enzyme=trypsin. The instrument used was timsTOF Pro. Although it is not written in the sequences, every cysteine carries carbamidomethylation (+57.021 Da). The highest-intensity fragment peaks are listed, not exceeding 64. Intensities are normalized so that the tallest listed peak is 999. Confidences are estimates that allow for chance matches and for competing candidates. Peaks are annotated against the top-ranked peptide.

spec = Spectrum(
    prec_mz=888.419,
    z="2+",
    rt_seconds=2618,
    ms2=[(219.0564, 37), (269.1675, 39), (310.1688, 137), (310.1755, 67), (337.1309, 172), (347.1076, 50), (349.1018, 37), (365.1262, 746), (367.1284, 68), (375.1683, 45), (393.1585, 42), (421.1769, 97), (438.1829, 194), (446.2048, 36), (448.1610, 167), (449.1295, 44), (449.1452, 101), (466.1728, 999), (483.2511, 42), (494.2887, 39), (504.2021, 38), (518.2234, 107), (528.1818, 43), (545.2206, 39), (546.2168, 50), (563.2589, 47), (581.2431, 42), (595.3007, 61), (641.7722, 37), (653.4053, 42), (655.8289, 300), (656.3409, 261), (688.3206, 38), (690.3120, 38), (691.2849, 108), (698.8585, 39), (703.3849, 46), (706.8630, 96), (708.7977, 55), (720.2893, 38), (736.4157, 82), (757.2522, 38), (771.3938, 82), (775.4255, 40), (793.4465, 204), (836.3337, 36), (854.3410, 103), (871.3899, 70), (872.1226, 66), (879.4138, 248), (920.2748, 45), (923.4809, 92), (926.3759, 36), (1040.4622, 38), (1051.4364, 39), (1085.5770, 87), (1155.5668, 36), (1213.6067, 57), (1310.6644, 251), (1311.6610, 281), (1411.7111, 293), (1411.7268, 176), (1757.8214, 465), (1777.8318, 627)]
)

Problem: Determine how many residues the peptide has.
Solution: 15 amino acid residues.

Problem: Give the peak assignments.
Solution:
  310.1755 y2+
  494.2887 y4+
  736.4157 y6+
  793.4465 y7+
  1213.6067 y10+
  1310.6644 y11+
  655.8289 y11++
  1411.7111 y12+
  365.1262 b3+
  466.1728 b4+
  691.2849 b6+
  854.3410 b7+
  775.4255 y7-H2O+
  771.3938 y13-NH3++
  448.1610 b4-H2O+
  545.2206 b5-H2O+
  836.3337 b7-H2O+
  337.1309 a3+
  879.4138 p-H2O++
  518.2234 internal PQYE
  1311.6610 y11+ M+1

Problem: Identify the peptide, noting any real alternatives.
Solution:
* CGFTPQYEGLEALYK [99%]